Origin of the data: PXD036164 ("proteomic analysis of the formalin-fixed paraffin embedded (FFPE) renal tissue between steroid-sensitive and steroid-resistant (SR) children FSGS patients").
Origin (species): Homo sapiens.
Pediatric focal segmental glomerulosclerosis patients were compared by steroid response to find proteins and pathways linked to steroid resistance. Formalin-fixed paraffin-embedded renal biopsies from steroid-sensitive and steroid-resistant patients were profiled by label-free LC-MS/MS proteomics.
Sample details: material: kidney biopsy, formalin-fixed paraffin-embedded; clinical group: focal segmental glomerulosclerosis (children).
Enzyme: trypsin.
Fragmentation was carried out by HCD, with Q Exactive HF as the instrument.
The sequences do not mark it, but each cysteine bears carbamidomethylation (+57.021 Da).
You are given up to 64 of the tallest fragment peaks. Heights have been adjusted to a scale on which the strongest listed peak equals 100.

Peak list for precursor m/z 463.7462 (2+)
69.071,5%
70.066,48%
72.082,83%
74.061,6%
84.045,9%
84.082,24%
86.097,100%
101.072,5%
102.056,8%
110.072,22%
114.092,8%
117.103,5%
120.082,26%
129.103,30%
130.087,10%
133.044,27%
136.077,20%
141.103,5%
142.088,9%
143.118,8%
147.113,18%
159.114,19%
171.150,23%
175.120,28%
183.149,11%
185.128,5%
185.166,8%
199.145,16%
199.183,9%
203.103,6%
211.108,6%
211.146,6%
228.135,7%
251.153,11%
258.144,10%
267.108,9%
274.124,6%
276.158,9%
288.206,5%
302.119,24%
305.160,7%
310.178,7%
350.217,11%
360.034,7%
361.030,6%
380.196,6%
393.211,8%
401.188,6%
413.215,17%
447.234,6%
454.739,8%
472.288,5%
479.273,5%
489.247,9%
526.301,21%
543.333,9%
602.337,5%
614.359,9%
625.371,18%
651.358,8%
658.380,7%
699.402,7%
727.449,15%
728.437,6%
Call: (+27.99)-LCVLHEK (90%)
Chemical formula: C40H67N11O12S
Monoisotopic mass: 925.4691 Da
Precursor mass error: +9.4 ppm
Intensity explained: 55%
Backbone bonds with an ion: 6 of 6
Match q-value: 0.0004
Neutral mass: 925.478 Da
Peak identities: 72.08 immonium V, 84.05 immonium E-H2O, 84.08 immonium K-NH3, 86.10 immonium L/I, 102.06 immonium E, 110.07 immonium H, 114.09 a(1), 129.10 y(1)-H2O, 130.09 y(1)-NH3, 133.04 immonium C(cam), 142.09 b(1), 147.11 y(1), 251.15 internal-LH, 258.14 y(2)-H2O, 267.11 internal-HE, 274.12 a(2), 276.16 y(2), 302.12 b(2), 380.20 internal-LHE, 401.19 b(3), 413.22 y(3), 454.74 precursor-H2O++, 526.30 y(4), 625.37 y(5)